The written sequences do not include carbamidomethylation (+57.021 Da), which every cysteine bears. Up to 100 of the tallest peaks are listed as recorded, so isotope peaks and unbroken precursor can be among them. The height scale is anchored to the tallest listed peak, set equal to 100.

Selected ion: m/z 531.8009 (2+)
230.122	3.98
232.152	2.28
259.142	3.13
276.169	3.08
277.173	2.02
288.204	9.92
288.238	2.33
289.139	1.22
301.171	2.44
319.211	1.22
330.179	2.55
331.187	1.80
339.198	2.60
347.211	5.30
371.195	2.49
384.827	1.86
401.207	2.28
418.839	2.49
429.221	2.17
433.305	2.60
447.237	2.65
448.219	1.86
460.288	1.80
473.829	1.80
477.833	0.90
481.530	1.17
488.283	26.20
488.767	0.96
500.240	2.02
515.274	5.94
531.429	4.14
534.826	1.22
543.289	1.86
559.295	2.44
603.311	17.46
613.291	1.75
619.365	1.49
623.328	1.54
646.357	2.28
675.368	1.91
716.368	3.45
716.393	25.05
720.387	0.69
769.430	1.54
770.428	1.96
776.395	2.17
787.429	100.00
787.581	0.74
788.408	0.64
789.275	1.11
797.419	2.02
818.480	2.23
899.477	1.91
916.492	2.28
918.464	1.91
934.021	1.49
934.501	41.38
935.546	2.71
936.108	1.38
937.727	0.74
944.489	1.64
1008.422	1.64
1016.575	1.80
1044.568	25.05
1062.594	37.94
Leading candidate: KFALDAELR (confident)
Calculated monoisotopic mass: 1061.5869 Da; Matched intensity: 70%; Backbone bonds with an ion: 7 of 8; Source protein: DUF1476 domain-containing protein (BruAb1_0856, Q57DR2); Position in protein: 15-23; Order not shown by the fragments: L8-R9
What each peak is:
288.20,y2
488.28,y4
603.31,y5
716.39,y6
787.43,y7
934.50,y8
276.17,b2
347.21,b3
460.29,b4
646.36,b6
769.43,y7-H2O
916.49,y8-H2O
259.14,b2-NH3
330.18,b3-NH3
319.21,a3
1062.59,precursor
371.20,internal ALDA

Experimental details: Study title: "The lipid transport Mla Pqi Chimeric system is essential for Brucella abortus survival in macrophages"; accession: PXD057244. Sampled organism(s): Brucella abortus. The enzyme used for digestion was trypsin. Instrument for these spectra: timsTOF Pro.